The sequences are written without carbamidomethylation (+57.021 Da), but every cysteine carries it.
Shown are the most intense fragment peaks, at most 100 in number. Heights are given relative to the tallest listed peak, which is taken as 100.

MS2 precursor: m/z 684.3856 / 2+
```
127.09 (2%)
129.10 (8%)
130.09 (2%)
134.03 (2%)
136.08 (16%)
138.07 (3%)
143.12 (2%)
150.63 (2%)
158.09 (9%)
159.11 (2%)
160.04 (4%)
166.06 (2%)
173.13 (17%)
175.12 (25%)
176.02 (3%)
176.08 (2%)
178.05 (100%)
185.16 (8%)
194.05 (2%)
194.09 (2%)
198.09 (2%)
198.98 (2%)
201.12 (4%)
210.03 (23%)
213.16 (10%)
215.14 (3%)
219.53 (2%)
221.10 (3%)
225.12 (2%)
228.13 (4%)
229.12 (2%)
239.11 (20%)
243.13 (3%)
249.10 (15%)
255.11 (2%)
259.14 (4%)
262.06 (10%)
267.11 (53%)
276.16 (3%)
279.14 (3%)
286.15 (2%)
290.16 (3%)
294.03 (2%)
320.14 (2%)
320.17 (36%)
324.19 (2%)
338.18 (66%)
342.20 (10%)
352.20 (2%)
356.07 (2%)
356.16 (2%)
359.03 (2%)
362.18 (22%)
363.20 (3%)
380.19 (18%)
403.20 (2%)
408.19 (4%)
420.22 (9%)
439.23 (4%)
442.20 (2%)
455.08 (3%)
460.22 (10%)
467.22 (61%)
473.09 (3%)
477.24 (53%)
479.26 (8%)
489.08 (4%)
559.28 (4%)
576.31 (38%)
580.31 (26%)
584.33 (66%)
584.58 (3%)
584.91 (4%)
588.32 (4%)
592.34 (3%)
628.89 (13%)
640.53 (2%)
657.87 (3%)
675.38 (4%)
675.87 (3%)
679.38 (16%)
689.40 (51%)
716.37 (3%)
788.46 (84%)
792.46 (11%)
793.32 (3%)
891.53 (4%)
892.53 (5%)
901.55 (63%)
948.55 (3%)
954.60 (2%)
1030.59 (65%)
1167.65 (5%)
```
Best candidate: SIHEIVLVGGSTR
Est. probability: 0.99
Mods: none | Calculated mass: 1366.7569 Da | Precursor error: -0.2 ppm | Explained intensity: 77% | Backbone bonds with an ion: 11 of 12 | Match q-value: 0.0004 | Protein match: Heat shock cognate 70 kDa protein 1 (hspB, P36415) | Position in protein: 328-340 | Species: Dictyostelium discoideum | Neutral mass: 1366.757 Da | Residues the ladder does not order: S1-I2
Peak identities: 158.09 is y1-NH3; 173.13 is a2; 175.12 is y1; 185.16 is internal IV-CO; 201.12 is b2; 213.16 is internal IV; 215.14 is internal EI-CO; 225.12 is internal EI-H2O; 239.11 is internal HE-CO; 243.13 is internal EI; 249.10 is internal HE-H2O; 259.14 is y2-NH3; 267.11 is internal HE; 276.16 is y2; 320.17 is b3-H2O; 324.19 is internal EIV-H2O; 338.18 is b3; 342.20 is internal EIV; 362.18 is internal IHE-H2O; 363.20 is y3; 380.19 is internal IHE; 403.20 is y4-NH3; 420.22 is y4; 439.23 is a4; 460.22 is y5-NH3; 467.22 is b4; 477.24 is y5; 479.26 is internal HEIV; 559.28 is y6-NH3; 576.31 is y6; 580.31 is b5; 584.33 is y11^2; 675.38 is precursor-H2O^2; 675.87 is precursor-NH3^2; 679.38 is b6; 689.40 is y7; 788.46 is y8; 792.46 is b7; 891.53 is b8; 892.53 is b8 isotope; 901.55 is y9; 948.55 is b9; 1030.59 is y10; 1167.65 is y11

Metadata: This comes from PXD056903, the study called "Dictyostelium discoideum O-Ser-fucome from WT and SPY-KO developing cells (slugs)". Sample species: Dictyostelium discoideum. Conditions of this sample: strain: AX3; genotype: wild type; treatment: immunoprecipitation with anti-O-Ser-fucose antibody; extract: anti-FOS immunoprecipitate. Peptides were generated by digestion with trypsin. Fragmentation was carried out by HCD, with Q Exactive Plus as the instrument.